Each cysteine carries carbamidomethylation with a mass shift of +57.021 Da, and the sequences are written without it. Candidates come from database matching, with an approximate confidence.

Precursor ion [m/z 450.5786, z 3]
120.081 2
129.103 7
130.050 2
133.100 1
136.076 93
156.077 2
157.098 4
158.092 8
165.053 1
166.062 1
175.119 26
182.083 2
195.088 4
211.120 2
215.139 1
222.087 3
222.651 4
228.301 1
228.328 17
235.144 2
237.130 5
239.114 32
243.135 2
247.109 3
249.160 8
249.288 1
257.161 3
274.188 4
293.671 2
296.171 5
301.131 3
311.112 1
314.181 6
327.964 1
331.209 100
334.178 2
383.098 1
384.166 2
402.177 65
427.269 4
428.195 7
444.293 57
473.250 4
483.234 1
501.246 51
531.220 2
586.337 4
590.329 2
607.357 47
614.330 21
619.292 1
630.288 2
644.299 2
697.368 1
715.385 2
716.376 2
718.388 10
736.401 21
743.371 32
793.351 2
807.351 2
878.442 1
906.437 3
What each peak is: int(GV-CO) at 129.103, imm. Y at 136.076, int(GV) at 157.098, y1-NH3 at 158.092, y1 at 175.119, a2 at 211.120, int(IE-CO) at 215.139, y4 2+ at 222.651, b2 at 239.114, int(IE) at 243.135, y2-NH3 at 257.161, y2 at 274.188, int(HY) at 301.131, y3-NH3 at 314.181, y3 at 331.209, int(YLG) at 334.178, b3-H2O at 384.166, b3 at 402.177, y4-NH3 at 427.269, y4 at 444.293, a4 at 473.250, b4-H2O at 483.234, b4 at 501.246, a5 at 586.337, y5-NH3 at 590.329, y5 at 607.357, b5 at 614.330, y6-H2O at 718.388, y6 at 736.401, b6 at 743.371, a7 at 878.442, b7 at 906.437
Top candidate: THYVIEYLGVR
Assignment confidence: firm
Calculated mass: 1348.7139 Da; Matched intensity: 88%; Cleavages seen: 9 of 10; Organism: Kingella kingae; Precursor neutral mass: 1348.714 Da; Stretches of unproven order: T1-H2

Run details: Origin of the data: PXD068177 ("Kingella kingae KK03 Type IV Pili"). Organism of origin: Kingella kingae PYKK081. Sample details: strain: KK03; genotype: wild type; material: purified type IV pili; medium: chocolate agar. Cleaved with trypsin. Spectra from Orbitrap Exploris 480.